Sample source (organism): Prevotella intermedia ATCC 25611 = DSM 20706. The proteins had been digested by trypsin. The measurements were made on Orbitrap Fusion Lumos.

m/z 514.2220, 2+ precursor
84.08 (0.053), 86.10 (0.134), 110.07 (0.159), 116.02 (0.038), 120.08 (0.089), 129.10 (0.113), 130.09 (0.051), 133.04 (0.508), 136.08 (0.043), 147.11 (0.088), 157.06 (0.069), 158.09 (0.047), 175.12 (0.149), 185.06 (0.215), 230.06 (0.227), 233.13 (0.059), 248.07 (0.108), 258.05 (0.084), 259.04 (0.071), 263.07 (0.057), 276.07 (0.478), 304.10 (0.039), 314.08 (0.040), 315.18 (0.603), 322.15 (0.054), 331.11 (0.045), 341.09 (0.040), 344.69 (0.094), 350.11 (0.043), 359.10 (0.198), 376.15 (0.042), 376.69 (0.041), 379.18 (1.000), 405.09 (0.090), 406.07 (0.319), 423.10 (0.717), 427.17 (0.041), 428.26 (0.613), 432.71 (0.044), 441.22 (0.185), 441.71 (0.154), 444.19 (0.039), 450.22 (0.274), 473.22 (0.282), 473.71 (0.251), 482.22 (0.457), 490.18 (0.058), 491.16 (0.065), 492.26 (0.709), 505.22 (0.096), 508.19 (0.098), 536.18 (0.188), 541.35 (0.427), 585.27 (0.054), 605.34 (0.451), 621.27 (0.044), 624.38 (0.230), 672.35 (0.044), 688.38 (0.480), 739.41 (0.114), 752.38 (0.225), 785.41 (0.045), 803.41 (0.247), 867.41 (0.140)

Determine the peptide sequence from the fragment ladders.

Precursor at m/z 514.2220 and 2+, hence neutral mass 1026.429 Da.

Beginning at water plus a proton (19.018), read the y ions from the C-terminus:
y1 175.12: +156.10 = R
y2 322.15: +147.03 = M(+15.99)
y3 379.18: +57.03 = G
y4 492.26: +113.08 = L/I
y5 605.34: +113.08 = L/I
y6 752.38: +147.04 = M(+15.99)
y7 867.41: +115.03 = D
From the final y ion to the full peptide (MH+): 160.03 = C(+57.02)

b-ion series, N-terminus onward, starting at 1.007 (a proton):
b2 276.07: +275.06 = a gap that could be C(+57.02) + D
b3 423.10: +147.03 = M(+15.99)
b4 536.18: +113.08 = L/I

C[Carbamidomethyl]DM[Oxidation]LLGM[Oxidation]R, calculated mass 1026.430 Da, is the peptide that was matched. Caveat: nothing in these steps tells L from I.

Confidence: 0.99
Ion assignments:
86.10 immonium L/I
133.04 a1
158.09 y1-NH3
175.12 y1
248.07 a2
258.05 b2-H2O
263.07 internal-DM[Oxidation]
276.07 b2
315.18 y3-CH4SO
322.15 y2
344.69 y6-CH4SO^2
359.10 b3-CH4SO
376.15 internal-DM[Oxidation]L
376.69 y6^2
379.18 y3
405.09 b3-H2O
423.10 b3
428.26 y4-CH4SO
482.22 parent-CH4SO^2
492.26 y4
505.22 parent-H2O^2
508.19 a4
536.18 b4
541.35 y5-CH4SO
585.27 b5-CH4SO
605.34 y5
688.38 y6-CH4SO
752.38 y6
803.41 y7-CH4SO
867.41 y7